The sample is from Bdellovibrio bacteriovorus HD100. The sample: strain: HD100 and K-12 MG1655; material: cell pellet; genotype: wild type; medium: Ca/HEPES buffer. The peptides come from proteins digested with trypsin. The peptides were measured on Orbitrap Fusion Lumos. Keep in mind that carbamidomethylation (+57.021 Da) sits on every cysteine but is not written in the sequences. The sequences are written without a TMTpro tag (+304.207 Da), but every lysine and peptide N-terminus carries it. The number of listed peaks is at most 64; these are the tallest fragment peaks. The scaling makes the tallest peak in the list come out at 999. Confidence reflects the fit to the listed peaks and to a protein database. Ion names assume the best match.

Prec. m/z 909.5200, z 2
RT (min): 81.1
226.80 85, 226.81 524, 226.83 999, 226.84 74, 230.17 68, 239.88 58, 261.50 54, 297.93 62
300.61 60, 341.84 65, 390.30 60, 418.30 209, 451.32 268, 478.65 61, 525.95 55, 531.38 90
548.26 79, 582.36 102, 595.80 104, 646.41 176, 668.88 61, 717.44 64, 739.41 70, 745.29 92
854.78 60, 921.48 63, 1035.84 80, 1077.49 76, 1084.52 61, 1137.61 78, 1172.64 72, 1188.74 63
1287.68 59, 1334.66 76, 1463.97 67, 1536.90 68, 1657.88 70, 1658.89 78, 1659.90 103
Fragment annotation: 451.32 is y1, 418.30 is b1, 646.41 is b3, 582.36 is y2, 531.38 is b2, 1137.61 is b7, 1172.64 is y7, 717.44 is b4, 390.30 is a1
What it could be: {"IIDAYQEVMK": 0.99}
PTMs: only the fixed ones
Error: +0.0 ppm
Protein's organism: Bdellovibrio bacteriovorus